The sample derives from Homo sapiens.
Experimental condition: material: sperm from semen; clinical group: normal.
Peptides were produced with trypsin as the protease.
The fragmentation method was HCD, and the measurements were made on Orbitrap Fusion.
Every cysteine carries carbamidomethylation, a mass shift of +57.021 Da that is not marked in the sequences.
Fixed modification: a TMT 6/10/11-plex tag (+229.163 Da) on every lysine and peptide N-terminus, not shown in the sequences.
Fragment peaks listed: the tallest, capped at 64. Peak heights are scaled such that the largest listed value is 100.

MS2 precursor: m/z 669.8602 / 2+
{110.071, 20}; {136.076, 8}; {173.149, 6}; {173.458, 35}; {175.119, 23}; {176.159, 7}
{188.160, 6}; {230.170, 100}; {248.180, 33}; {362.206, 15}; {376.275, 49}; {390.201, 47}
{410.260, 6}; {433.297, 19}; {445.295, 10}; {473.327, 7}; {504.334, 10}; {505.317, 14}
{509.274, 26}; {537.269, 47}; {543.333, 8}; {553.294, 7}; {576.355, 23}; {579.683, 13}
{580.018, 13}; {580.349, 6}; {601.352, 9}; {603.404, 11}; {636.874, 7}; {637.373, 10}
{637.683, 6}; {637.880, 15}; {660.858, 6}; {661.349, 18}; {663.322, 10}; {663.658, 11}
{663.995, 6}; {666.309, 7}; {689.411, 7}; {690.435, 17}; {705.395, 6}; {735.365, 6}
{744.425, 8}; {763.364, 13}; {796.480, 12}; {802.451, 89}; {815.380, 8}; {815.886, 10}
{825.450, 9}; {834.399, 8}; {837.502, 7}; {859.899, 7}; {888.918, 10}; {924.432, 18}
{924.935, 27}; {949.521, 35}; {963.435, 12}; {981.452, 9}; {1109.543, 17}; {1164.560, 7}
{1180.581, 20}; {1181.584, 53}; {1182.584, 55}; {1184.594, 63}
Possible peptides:
  CFPEAEK - 0.99
Theoretical neutral mass: 1337.7055 Da
Precursor error: +0.2 ppm
Share of listed intensity explained: 43%
Backbone bonds with an ion: 6 of 6
Species: Homo sapiens
Measured neutral mass: 1337.706 Da
Labelled peaks: 230.170 (tag ion); 362.206 (a1); 376.275 (y1); 390.201 (b1); 505.317 (y2); 509.274 (a2); 537.269 (b2); 576.355 (y3); 660.858 (parent-H2O(2+)); 661.349 (parent-NH3(2+)); 705.395 (y4); 735.365 (a4); 763.364 (b4); 802.451 (y5); 834.399 (b5); 949.521 (y6); 963.435 (b6)